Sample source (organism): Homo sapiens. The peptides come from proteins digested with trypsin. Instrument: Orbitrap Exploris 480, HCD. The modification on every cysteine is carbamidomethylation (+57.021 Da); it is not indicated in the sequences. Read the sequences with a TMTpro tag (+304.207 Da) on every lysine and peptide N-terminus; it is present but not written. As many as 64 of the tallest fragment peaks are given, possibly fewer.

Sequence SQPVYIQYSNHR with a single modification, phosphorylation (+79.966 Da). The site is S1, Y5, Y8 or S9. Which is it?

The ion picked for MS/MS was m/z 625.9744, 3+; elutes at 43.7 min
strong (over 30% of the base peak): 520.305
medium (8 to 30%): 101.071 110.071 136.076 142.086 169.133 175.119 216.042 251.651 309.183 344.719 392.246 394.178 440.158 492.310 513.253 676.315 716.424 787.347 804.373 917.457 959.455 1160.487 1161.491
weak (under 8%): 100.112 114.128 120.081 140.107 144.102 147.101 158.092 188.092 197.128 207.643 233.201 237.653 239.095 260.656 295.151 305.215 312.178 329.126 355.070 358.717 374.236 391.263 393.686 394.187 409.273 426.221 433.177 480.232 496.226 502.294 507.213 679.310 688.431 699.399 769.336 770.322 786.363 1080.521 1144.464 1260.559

Agreement with y5+ at 676.315, y6+ at 804.373 and y7+ at 917.457 is found for Y5 but not for Y8. A modification at Y5 accounts for b1+ at 392.246, b2+ at 520.305 and b4+ at 716.424, whereas one at S1 does not. y4+ at 513.253, y5+ at 676.315 and y6+ at 804.373 can be explained by Y5 but not by S9. Site = Y5; peptide = SQPVY[Phospho]IQYSNHR.

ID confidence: near certain
Labelled peaks: imm(Q) 101.071; imm(H) 110.071; imm(Y) 136.076; y1-NH3+ 158.092; int(PV-CO) 169.133; y1+ 175.119; int(PV) 197.128; imm(Y(ph)) 216.042; y2-NH3+ 295.151; tag ion 305.215; y2+ 312.178; b1+ 392.246; y6-H2O++ 393.686; y6-NH3++ 394.178; y3+ 426.221; int(PVY[Phospho]) 440.158; a2+ 492.310; y4-NH3+ 496.226; b2-H2O+ 502.294; y4+ 513.253; b2+ 520.305; y5+ 676.315; a4+ 688.431; b4-NH3+ 699.399; b4+ 716.424; y6-H2O+ 786.363; y6-NH3+ 787.347; y6+ 804.373; y7+ 917.457; b5+ 959.455; y8+ 1160.487